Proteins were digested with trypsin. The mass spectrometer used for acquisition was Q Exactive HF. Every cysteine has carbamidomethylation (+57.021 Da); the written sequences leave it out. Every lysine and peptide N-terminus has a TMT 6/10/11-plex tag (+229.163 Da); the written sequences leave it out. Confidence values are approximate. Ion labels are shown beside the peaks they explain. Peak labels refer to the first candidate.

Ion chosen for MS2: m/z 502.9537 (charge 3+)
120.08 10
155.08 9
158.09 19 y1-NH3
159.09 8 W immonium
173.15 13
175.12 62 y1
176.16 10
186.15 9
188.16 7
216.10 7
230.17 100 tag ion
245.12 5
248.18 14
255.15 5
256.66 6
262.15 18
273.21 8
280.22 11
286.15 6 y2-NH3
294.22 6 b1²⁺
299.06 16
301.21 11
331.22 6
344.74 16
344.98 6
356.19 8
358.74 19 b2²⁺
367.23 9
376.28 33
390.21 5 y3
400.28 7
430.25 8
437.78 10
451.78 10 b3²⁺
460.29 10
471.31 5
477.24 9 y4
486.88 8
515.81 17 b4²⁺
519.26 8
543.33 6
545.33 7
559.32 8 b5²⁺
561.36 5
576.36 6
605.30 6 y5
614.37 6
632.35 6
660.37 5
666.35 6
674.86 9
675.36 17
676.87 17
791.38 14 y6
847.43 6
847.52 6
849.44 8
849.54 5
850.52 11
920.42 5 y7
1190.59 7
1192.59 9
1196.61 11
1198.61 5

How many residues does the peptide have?
8 residues.

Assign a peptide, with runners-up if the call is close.
KEWQSSQR
Estimated confidence: 0.99